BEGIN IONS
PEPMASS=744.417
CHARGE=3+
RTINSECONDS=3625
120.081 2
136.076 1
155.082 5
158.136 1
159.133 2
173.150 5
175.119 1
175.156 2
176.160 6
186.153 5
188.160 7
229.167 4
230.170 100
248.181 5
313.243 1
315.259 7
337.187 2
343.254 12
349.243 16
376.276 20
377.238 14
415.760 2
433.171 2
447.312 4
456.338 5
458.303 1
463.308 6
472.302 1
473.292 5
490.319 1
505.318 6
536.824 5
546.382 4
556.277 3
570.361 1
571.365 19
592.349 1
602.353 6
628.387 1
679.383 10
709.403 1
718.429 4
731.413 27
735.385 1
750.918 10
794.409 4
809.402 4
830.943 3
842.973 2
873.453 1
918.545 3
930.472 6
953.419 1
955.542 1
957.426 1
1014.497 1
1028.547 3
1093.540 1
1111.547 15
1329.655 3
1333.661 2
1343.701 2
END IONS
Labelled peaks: 230.170: tag ion | 315.259: a1 | 343.254: b1 | 376.276: y1 | 456.338: b2 | 505.318: y2 | 571.365: b3 | 602.353: y6^2+ | 628.387: b4 | 731.413: y4 | 750.918: b10^2+ | 830.943: y11^2+ | 873.453: internal PSTDK(+229.16)D | 1028.547: b8
Peptide candidates: {"(+229.16)-LLDGPSTDK(+229.16)DPEEK(+229.16)": "99%"}
Modifications: a TMT 6/10/11-plex tag on the N-terminus, a TMT 6/10/11-plex tag on K9 and a TMT 6/10/11-plex tag on K14
Chemical formula: C89[13C]12H166N19[15N]3O33
Matched intensity: 55%
Source protein: Transcription elongation factor A protein 1 (Tcea1, P10711)
Position in protein: 76-89
Neutral mass: 2230.229 Da
Residues the ladder does not order: P5-D8, K9-D10, P11-E12

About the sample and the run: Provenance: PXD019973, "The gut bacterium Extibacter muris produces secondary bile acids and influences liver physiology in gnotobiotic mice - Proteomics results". The sample originates from Mus musculus. Mice were colonized from birth with the minimal microbiota Oligo-MM with or without Extibacter muris and fed a low-fat or high-fat diet for eight weeks. Liver proteomes were measured by TMT-labelled untargeted proteomics to assess the effect of E. muris colonization. Recorded for this sample: material: liver. Digestion enzyme: trypsin. Measurements were performed with Q Exactive HF as the instrument.